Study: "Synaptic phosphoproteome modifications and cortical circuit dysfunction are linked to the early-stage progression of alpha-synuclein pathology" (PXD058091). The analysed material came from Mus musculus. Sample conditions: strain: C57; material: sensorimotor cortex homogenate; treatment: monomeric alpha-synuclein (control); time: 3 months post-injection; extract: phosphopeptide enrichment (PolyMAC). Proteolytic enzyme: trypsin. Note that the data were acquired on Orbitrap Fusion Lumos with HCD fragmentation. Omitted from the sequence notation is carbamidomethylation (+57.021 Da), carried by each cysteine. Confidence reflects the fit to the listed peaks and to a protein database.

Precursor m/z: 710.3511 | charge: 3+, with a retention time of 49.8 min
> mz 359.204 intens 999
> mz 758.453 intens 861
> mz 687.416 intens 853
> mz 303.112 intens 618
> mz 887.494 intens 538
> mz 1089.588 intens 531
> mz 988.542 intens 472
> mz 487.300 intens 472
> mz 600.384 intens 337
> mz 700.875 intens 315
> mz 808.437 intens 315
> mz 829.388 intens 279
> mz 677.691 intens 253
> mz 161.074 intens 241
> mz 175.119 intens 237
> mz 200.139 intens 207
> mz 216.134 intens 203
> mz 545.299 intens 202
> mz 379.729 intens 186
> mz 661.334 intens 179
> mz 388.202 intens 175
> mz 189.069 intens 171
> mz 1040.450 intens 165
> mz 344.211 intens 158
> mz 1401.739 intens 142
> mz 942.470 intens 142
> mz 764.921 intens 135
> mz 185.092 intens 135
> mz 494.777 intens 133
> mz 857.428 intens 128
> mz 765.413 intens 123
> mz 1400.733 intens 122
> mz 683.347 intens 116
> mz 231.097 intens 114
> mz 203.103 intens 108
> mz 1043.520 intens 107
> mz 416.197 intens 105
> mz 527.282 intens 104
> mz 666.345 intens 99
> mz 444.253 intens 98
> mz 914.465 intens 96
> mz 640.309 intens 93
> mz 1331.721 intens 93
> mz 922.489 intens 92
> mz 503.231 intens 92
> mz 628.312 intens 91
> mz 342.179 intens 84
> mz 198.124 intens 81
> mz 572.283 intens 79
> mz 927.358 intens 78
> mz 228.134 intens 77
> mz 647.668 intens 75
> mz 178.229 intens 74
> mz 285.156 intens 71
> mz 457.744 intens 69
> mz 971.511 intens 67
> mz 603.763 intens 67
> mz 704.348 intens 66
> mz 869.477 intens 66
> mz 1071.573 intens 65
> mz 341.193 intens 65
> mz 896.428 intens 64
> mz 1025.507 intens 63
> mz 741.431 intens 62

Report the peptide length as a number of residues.
Residues: 19.

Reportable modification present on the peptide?
Yes, the peptide bears phosphorylation on S7.

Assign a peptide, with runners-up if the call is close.
- GMNISKS[Phospho]EITTEASLKPSR (prob. 0.99)

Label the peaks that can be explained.
y1+ (175.119), y3+ (359.204), y4+ (487.300), y5+ (600.384), y6+ (687.416), y6++ (344.211), y7+ (758.453), y7++ (379.729), y8+ (887.494), y8++ (444.253), y9+ (988.542), y9++ (494.777), y10+ (1089.588), y10++ (545.299), y12+ (1331.721), y15++ (857.428), b2+ (189.069), b3+ (303.112), b4+ (416.197), b5+ (503.231), b8+ (927.358), b9+ (1040.450), y3-H2O+ (341.193), y3-NH3+ (342.179), y7-NH3+ (741.431), y8-H2O+ (869.477), y9-NH3+ (971.511), y10-H2O+ (1071.573), y13-H3PO4+ (1400.733), y13-H3PO4++ (700.875), y14-H3PO4++ (764.921), y15-H3PO4++ (808.437), b8-H3PO4+ (829.388), b9-H3PO4+ (942.470), b10-H3PO4+ (1043.520), a2+ (161.074), a4+ (388.202), p-H3PO4+++ (677.691), p-H2O+++ (704.348), internal-PS (185.092), internal-SK-H2O (198.124), internal-NI-CO (200.139), internal-TT (203.103), internal-SK (216.134), internal-NI (228.134), internal-TE (231.097), y13-H3PO4+ M+1 (1401.739)

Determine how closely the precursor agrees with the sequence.
Calculated m/z: 710.3485; error: +3.7 ppm.

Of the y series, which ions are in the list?
y1, y3, y4, y5, y6, y7, y8, y9, y10, y12 and y15.

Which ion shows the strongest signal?
You are looking at y3+ at m/z 359.204, which corresponds to the last 3 residues (PSR), charge 1+.

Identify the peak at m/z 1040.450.
That peak, m/z 1040.450, is b9+: the first 9 residues (GMNISKSEI), charge 1+.